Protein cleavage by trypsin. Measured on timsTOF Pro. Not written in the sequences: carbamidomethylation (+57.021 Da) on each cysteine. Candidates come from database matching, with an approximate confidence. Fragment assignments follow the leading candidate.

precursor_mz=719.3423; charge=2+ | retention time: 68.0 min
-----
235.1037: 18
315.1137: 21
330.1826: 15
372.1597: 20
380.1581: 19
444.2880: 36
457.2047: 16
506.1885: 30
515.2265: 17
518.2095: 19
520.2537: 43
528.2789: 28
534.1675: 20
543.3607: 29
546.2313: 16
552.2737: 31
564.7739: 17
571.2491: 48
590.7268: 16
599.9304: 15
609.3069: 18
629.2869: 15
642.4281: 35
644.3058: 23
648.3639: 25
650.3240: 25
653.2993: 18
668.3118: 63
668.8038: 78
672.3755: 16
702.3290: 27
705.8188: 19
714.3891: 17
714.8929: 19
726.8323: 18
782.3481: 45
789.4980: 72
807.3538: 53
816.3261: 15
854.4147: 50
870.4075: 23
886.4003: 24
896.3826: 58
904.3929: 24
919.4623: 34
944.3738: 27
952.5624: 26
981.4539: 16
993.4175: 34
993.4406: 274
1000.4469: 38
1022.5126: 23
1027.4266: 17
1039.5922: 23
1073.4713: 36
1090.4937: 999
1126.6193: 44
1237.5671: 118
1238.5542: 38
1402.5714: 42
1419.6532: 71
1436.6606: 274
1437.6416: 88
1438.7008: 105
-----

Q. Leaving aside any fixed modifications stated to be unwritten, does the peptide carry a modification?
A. No modification to report.

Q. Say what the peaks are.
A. 330.1826 is b3-H2O+, 520.2537 is y4+, 571.2491 is internal PPNFD, 782.3481 is y6+, 896.3826 is y7+, 993.4406 is y8+, 1073.4713 is y9-NH3+, 1090.4937 is y9+, 1237.5671 is y10+

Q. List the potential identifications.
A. {"LSFPPNFDMNQK": "99%"}

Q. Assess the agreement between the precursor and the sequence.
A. -4.0 ppm, based on a calculated m/z of 719.3452.